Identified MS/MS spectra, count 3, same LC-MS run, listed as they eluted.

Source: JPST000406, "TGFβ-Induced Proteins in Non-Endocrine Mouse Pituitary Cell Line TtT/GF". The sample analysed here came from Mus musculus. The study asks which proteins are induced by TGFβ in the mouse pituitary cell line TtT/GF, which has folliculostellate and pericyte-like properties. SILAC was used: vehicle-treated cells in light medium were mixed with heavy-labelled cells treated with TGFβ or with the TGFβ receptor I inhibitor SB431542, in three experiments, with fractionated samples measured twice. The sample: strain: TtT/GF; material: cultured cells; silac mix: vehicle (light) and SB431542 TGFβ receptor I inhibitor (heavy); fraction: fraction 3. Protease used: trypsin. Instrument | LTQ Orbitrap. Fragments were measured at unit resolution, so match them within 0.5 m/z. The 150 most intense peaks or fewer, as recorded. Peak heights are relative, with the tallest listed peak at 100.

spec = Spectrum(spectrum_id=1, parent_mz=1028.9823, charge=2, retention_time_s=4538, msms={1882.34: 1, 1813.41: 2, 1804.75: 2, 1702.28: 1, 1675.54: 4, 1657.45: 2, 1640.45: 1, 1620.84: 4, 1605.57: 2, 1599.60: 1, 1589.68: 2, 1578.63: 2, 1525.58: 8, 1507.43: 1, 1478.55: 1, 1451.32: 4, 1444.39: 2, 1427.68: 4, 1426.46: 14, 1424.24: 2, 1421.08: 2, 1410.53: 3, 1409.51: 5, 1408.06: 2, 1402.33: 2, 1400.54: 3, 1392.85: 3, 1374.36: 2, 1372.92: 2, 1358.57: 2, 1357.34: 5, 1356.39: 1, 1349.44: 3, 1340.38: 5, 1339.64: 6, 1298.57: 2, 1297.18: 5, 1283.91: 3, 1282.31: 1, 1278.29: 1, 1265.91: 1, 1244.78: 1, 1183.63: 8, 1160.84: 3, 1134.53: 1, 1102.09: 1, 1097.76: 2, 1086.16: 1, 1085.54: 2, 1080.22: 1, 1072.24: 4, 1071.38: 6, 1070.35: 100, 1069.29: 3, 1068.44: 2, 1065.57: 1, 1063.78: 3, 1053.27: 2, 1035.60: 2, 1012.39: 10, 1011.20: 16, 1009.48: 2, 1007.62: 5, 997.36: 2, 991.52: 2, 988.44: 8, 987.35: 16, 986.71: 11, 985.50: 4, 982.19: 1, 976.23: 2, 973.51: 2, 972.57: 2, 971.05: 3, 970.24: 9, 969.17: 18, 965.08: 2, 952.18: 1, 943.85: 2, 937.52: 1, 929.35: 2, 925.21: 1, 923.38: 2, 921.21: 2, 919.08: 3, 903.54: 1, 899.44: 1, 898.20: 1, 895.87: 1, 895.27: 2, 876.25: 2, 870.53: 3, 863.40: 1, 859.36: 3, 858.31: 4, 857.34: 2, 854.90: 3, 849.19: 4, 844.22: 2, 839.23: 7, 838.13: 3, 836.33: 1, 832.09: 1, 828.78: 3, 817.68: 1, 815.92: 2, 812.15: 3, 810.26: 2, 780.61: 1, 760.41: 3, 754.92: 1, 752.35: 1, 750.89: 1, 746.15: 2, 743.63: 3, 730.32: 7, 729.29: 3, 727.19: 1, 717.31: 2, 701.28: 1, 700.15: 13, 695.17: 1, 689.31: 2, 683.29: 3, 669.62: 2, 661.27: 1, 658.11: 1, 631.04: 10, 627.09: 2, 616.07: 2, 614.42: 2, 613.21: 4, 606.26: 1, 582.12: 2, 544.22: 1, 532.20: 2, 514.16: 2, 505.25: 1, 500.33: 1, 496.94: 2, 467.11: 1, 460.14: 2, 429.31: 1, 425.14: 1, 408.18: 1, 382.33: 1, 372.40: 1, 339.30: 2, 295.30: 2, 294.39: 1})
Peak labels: 631.04 -> b6+; 700.15 -> y6+; 701.28 -> y6+ isotope; 969.17 -> b9-H2O+; 970.24 -> b9-H2O+ isotope; 987.35 -> b9+; 988.44 -> b9+ isotope; 1053.27 -> y9-NH3+; 1070.35 -> y9+; 1071.38 -> y9+ isotope; 1339.64 -> b12-H2O+; 1340.38 -> b12-NH3+; 1357.34 -> b12+; 1409.51 -> y12-NH3+; 1410.53 -> y12-NH3+ isotope; 1426.46 -> y12+; 1525.58 -> y13+; 1675.54 -> b15+
Proposed sequence: EAMSLVENLPC[Carbamidomethyl]ISC[Carbamidomethyl]ASNR[Label:13C(6)] (prob. 99%)
Molecular formula: C76[13C]6H139N25O30S3; Cleavages seen: 5 of 17; Residues the ladder does not order: E1-L5, E7-L9, P10-I12, S13-A15, S16-R18

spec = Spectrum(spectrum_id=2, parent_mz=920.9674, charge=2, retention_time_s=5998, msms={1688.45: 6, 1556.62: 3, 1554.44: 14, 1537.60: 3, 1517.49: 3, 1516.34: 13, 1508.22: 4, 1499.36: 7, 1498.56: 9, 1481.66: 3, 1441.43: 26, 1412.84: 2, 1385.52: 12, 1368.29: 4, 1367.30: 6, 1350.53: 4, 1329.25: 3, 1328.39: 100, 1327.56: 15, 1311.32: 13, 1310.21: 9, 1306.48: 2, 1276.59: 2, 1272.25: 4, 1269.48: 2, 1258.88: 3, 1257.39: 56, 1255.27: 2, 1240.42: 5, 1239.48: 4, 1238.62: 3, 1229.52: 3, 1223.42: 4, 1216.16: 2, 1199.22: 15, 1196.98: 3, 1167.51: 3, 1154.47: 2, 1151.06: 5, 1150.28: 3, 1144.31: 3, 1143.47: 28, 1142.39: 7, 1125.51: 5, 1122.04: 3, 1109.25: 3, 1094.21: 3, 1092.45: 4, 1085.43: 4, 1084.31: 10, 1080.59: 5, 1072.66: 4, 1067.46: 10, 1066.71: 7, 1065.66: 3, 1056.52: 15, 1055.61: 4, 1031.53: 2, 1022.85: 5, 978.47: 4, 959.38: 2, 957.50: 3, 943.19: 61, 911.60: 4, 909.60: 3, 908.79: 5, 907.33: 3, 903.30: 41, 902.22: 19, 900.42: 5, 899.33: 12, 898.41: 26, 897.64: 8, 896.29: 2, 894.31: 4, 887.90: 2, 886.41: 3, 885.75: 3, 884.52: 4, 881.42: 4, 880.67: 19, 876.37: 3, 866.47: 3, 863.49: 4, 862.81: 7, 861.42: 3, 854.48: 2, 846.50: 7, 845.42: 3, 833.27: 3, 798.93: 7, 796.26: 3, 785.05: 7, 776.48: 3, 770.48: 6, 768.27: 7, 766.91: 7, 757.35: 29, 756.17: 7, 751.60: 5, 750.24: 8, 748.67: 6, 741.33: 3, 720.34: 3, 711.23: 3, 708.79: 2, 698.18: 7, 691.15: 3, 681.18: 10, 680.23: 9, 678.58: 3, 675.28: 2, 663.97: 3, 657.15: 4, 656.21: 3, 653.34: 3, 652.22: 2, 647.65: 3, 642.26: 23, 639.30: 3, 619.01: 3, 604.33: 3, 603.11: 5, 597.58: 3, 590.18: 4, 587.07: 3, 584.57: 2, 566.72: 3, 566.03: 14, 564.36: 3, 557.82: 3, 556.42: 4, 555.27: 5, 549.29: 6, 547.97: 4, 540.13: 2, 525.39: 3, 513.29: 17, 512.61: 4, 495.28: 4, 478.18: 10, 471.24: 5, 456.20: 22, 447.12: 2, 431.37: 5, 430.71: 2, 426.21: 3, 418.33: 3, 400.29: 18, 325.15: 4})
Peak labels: 325.15 -> y3+; 400.29 -> b4+; 456.20 -> y4+; 513.29 -> b5+; 555.27 -> y5+; 566.03 -> b6-H2O+; 642.26 -> y6+; 680.23 -> b7-H2O+; 681.18 -> b7-NH3+; 698.18 -> b7+; 757.35 -> y7+; 768.27 -> b8-NH3+; 881.42 -> b9-NH3+; 898.41 -> b9+; 899.33 -> b9+ isotope; 943.19 -> y8+; 1056.52 -> y9+; 1067.46 -> b10-NH3+; 1084.31 -> b10+; 1085.43 -> b10+ isotope; 1125.51 -> y10-H2O+; 1143.47 -> y10+; 1144.31 -> y10+ isotope; 1239.48 -> y11-H2O+; 1257.39 -> y11+; 1269.48 -> b12-NH3+; 1311.32 -> y12-NH3+; 1328.39 -> y12+; 1329.25 -> y12+ isotope; 1385.52 -> b13+; 1441.43 -> y13+; 1498.56 -> b14-H2O+; 1554.44 -> y14+; 1556.62 -> b15-NH3+
Proposed sequence: TGQLIANSIWDSVMGDK[Label:13C(6)] (prob. 99%)
Molecular formula: C73[13C]6H127N21O27S; Cleavages seen: 12 of 16; Species: Mus musculus; Residues the ladder does not order: T1-Q3, G15-K17

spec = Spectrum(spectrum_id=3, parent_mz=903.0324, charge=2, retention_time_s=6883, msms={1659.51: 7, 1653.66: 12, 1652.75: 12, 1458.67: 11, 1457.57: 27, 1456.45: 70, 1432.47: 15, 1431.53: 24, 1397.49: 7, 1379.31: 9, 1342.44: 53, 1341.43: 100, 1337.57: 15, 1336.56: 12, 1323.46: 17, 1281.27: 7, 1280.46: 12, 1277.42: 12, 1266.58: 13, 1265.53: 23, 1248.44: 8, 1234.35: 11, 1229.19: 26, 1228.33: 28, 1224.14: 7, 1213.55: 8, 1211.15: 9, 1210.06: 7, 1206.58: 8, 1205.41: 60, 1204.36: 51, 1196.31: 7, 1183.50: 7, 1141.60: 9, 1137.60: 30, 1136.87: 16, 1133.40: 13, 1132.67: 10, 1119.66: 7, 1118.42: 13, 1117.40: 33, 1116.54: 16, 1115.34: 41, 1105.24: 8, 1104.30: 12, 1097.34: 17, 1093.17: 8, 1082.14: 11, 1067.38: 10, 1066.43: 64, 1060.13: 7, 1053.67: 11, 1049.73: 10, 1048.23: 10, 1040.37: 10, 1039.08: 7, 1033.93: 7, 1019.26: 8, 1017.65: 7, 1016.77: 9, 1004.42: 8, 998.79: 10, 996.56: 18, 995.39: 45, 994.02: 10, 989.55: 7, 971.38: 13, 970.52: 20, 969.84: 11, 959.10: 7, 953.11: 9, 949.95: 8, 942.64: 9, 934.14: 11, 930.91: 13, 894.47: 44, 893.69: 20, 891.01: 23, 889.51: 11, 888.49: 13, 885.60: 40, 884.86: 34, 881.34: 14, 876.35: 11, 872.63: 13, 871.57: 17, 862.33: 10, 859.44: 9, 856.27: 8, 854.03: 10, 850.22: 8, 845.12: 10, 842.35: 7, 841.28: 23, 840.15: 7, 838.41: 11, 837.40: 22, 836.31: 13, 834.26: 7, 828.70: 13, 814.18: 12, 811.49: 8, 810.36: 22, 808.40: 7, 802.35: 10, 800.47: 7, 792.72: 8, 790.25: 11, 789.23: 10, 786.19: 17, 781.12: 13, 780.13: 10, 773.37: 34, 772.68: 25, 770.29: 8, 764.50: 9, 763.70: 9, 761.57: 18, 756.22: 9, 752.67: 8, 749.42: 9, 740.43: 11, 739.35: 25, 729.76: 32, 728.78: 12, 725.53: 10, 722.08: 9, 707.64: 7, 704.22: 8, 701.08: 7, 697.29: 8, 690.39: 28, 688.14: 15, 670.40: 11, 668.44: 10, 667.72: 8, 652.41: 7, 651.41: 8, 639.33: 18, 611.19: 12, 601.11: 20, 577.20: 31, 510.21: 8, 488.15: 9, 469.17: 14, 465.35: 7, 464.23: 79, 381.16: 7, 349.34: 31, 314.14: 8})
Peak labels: 349.34 -> y3+; 464.23 -> y4+; 465.35 -> y4+ isotope; 469.17 -> b4+; 577.20 -> y5+; 651.41 -> b6-NH3+; 668.44 -> b6+; 690.39 -> y6+; 739.35 -> b7+; 740.43 -> b7+ isotope; 810.36 -> b8+; 811.49 -> b8+ isotope; 837.40 -> y7+; 838.41 -> y7+ isotope; 894.47 -> y8+; 995.39 -> y9+; 996.56 -> y9+ isotope; 1066.43 -> y10+; 1067.38 -> y10+ isotope; 1115.34 -> b11+; 1116.54 -> b11+ isotope; 1137.60 -> y11+; 1265.53 -> y12+; 1266.58 -> y12+ isotope; 1336.56 -> y13+; 1341.43 -> b13+; 1342.44 -> b13+ isotope; 1456.45 -> b14+; 1457.57 -> b14+ isotope; 1652.75 -> b16+; 1653.66 -> b16+ isotope
Proposed sequence: LLLEAQAATGFLLDPVK[Label:13C(6)] (prob. 99%)
Molecular formula: C78[13C]6H139N19O24; Cleavages seen: 12 of 16; Species: Mus musculus; Residues the ladder does not order: L1-E4, P15-V16